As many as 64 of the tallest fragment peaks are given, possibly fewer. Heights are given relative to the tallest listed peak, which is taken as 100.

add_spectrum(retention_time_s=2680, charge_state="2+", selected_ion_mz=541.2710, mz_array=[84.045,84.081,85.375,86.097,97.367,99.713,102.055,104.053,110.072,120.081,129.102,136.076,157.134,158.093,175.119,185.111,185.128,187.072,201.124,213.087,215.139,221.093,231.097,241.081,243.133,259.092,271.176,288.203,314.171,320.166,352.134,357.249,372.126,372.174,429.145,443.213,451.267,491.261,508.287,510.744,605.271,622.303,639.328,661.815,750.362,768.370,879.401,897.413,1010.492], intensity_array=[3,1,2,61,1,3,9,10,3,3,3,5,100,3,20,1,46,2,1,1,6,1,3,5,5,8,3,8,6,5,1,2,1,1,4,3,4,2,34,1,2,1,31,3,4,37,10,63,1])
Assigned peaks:
175.119 y1 +R
288.203 y2 +I
451.267 y3 +Y
508.287 y4 +G
639.328 y5 +M
320.166 y5^2+
768.370 y6 +E
897.413 y7 +E
1010.492 y8 +L
185.128 b2 +AL
314.171 b3 +E
443.213 b4 +E
158.093 y1-17
271.176 y2-17
491.261 y4-17
622.303 y5-17
750.362 y6-18
879.401 y7-18
157.134 a2
215.139 LE-28 internal
221.093 GY internal
231.097 EE-28 internal
241.081 EE-18 internal
243.133 LE internal
259.092 EE internal
352.134 MGY internal
372.174 LEE internal
84.045 Imm-E-18
86.097 Imm-L/I
102.055 Imm-E
104.053 Imm-M
136.076 Imm-Y
Call: ALEEMGYIR - firm
Mods: none; Calculated mass: 1080.5274 Da; Bonds covered: 8 of 8; Species: Paracoccus denitrificans; Precursor neutral mass: 1080.527 Da; Residues the ladder does not order: none

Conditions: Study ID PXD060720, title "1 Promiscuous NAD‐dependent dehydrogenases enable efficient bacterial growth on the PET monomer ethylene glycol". The sample originates from Paracoccus denitrificans SD1. Recorded for this sample: material: cells. The proteins underwent trypsin digestion. How were the spectra acquired? On Orbitrap Exploris 480, using HCD.